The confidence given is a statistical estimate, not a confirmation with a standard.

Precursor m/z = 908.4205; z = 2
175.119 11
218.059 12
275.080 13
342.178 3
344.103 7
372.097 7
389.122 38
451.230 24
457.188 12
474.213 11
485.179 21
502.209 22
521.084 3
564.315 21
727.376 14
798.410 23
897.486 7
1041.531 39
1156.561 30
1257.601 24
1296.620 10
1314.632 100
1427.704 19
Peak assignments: 1314.632 = y12, 1041.531 = y9, 389.122 = b4, 1156.561 = y10, 451.230 = y3, 1257.601 = y11, 798.410 = y6, 502.209 = b5, 485.179 = b5-NH3, 564.315 = y4, 1427.704 = y13, 727.376 = y5, 275.080 = b3, 218.059 = b2, 474.213 = a5, 175.119 = y1, 1296.620 = y12-H2O, 897.486 = y7, 372.097 = b4-NH3, 342.178 = internal GGNL
Best match: C(cam)GGNLGTDGSVAYLFER (near certain)
PTMs: carbamidomethylation on C1; Formula: C77H118N22O27S; Calculated monoisotopic mass: 1814.8257 Da; Precursor error: +0.4 ppm; Matched intensity: 95%; Backbone bonds with an ion: 13 of 16; Protein match: Probable transcriptional regulatory protein PP_1214 (PP_1214, Q88NJ3); Protein's organism: Pseudomonas putida; Observed mass: 1814.826 Da; Residues whose order the peaks leave open: C1-G2, G9-S10, F15-E16

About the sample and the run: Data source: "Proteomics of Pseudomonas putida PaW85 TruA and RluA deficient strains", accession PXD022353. The biological source of the sample is Pseudomonas putida KT2440. Experimental condition: strain: PaW85 (KT2440 isogenic); material: whole cells; genotype: truA deletion; medium: M9 glucose + casamino acids; time: mid-log phase. Protein digestion was performed with trypsin. Acquisition was done on LTQ Orbitrap XL.